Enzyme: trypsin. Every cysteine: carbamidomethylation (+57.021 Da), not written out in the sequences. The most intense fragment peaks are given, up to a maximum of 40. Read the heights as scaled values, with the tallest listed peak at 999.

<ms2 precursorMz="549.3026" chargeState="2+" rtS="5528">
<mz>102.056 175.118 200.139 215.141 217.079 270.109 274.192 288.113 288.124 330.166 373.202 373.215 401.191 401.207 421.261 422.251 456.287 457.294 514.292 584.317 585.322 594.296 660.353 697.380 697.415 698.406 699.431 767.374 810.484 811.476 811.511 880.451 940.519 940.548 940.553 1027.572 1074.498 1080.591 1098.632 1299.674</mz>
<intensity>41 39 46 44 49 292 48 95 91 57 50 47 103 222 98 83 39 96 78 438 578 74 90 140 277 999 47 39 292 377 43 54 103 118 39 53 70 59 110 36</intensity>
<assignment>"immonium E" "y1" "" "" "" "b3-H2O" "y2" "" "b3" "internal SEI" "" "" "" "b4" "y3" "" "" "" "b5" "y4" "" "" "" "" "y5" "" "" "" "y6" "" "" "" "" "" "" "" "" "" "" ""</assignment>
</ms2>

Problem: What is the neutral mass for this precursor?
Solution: The value is 1096.591 Da, the product of (m/z − 1.00728) and 2.

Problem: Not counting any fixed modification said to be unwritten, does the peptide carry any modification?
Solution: The answer is no.

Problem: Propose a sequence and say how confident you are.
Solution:
1) ASEIIYFVR (confidence 99%)